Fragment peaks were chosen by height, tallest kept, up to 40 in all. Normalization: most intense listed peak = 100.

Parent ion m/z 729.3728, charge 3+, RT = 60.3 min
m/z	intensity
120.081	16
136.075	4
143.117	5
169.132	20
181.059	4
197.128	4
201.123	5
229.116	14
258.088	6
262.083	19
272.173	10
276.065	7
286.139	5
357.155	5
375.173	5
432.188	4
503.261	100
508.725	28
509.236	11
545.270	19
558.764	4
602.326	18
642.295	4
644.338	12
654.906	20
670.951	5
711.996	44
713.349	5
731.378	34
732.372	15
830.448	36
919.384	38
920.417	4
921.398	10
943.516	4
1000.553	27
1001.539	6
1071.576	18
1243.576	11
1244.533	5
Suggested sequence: NM[Oxidation]LGLVC[Carbamidomethyl]DPVAGLVEVPC[Carbamidomethyl]VK
Confidence: 99%
PTMs: oxidation on M2, carbamidomethylation on C7 and carbamidomethylation on C18 | Chemical formula: C94H160N24O29S3 | Calculated monoisotopic mass: 2185.0945 Da | Intensity explained: 67% | Bonds covered: 13 of 19 | Source protein: Probable L-serine dehydratase, alpha chain (sdaAA, O34607) | Species: Bacillus subtilis | Stretches of unproven order: N1-M2, C7-D8, P9-V10, P17-K20
Ions assigned: 503.261 = y4, 602.326 = y5, 731.378 = y6, 830.448 = y7, 943.516 = y8, 1000.553 = y9, 1071.576 = y10, 262.083 = b2, 375.173 = b3, 432.188 = b4, 545.270 = b5, 644.338 = b6, 919.384 = b8, 1243.576 = b12, 713.349 = y6-H2O, 357.155 = b3-H2O, 169.132 = internal PV-CO, 197.128 = internal PV, 201.123 = internal VE-CO, 229.116 = internal VE, 258.088 = internal PC[Carbamidomethyl], 276.065 = internal C[Carbamidomethyl]D

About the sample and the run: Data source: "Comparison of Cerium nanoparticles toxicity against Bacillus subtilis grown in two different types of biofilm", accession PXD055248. In terms of species, the sample is from Bacillus subtilis. Cell pellets lysed in urea/CTAB buffer, proteins embedded in photopolymerised polyacrylamide plugs, reduced, alkylated, in-gel trypsin digestion; nanoLC C18 (nanoACQUITY) coupled to Q Exactive Plus, positive mode, top-10 data-dependent HCD. Experimental condition: strain: NCIB3610. Proteins were proteolysed with trypsin.